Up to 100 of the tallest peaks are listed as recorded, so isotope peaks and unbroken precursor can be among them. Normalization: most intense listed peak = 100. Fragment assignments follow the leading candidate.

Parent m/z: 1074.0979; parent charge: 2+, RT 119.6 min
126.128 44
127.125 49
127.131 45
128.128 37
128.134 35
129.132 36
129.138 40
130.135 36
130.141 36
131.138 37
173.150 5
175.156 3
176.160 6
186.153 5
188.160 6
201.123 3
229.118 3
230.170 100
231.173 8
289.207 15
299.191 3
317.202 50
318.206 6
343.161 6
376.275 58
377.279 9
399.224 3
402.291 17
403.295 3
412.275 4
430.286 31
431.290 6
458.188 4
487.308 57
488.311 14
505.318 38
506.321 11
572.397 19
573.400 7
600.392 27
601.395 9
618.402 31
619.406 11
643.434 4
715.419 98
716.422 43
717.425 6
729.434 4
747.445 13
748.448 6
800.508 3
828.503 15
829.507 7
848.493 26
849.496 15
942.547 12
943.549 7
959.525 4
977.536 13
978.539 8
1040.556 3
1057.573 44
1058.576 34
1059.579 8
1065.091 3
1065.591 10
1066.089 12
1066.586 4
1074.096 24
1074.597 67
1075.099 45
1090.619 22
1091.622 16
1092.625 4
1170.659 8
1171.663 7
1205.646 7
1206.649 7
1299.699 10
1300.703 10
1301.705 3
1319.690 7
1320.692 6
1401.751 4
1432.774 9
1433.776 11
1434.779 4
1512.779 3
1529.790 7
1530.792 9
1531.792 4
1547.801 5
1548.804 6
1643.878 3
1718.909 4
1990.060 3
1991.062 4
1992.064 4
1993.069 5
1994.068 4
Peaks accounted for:
y1 +K[TMT6plex]: 376.275
y2 +E: 505.318
y3 +I: 618.402
y4 +E: 747.445
y5 +T: 848.493
y6 +E: 977.536
y7 +L: 1090.619
y8 +D: 1205.646
y9 +N: 1319.690
y10 +L: 1432.774
y11 +D: 1547.801
b1 +[TMT6plex]-S: 317.202
b2 +L: 430.286
b3 +G: 487.308
b4 +I: 600.392
b5 +D: 715.419
b6 +L: 828.503
b7 +N: 942.547
b8 +D: 1057.573
b9 +L: 1170.659
b10 +E: 1299.699
b12 +TE: 1529.790
y4-H2O: 729.434
y6-H2O: 959.525
b2-H2O: 412.275
b8-NH3: 1040.556
a1: 289.207
a2: 402.291
a4: 572.397
a6: 800.508
parent-H2O^2: 1065.091
parent-NH3^2: 1065.591
parent^2: 1074.096
ID-CO internal: 201.123
ID internal: 229.118
DLN internal: 343.161
LGID internal: 399.224
DLND internal: 458.188
tag ion: 230.170
reporter ion: 126.128
reporter ion: 127.125
reporter ion: 127.131
reporter ion: 128.128
reporter ion: 128.134
reporter ion: 129.132
reporter ion: 129.138
reporter ion: 130.135
reporter ion: 130.141
reporter ion: 131.138
tag ion 13C: 231.173
b1 13C: 318.206
y1 13C: 377.279
a2 13C: 403.295
b2 13C: 431.290
b3 13C: 488.311
y2 13C: 506.321
a4 13C: 573.400
b4 13C: 601.395
y3 13C: 619.406
b5 13C: 716.422
b5 13C2: 717.425
y4 13C: 748.448
b6 13C: 829.507
y5 13C: 849.496
b7 13C: 943.549
y6 13C: 978.539
b8 13C: 1058.576
b8 13C2: 1059.579
parent-NH3^2 13C: 1066.089
parent-NH3^2 13C2: 1066.586
y7 13C: 1091.622
y7 13C2: 1092.625
b9 13C: 1171.663
y8 13C: 1206.649
b10 13C: 1300.703
b10 13C2: 1301.705
y9 13C: 1320.692
y10 13C: 1433.776
y10 13C2: 1434.779
b12 13C: 1530.792
b12 13C2: 1531.792
y11 13C: 1548.804
Call: [TMT6plex]-SLGIDLNDLETEIEK[TMT6plex], near certain
Mods: a TMT 6/10/11-plex tag on the N-terminus and a TMT 6/10/11-plex tag on K15; Monoisotopic mass: 2146.1775 Da; Error: +1.8 ppm; Explained intensity: 90%; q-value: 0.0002; Source protein: Short stop, isoform H (shot, A1Z9J3); Taxon: Drosophila melanogaster; Residues the ladder does not order: none

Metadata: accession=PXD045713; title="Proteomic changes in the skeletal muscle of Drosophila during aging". Organism: Drosophila melanogaster. Conditions of this sample: run type: fraction series; strain: w1118; material: thorax (skeletal muscle), male; mixed conditions: age 1 week and 8 weeks; fraction: 13. Protease used: trypsin. Fragment spectra were generated by HCD and measured on Orbitrap Fusion.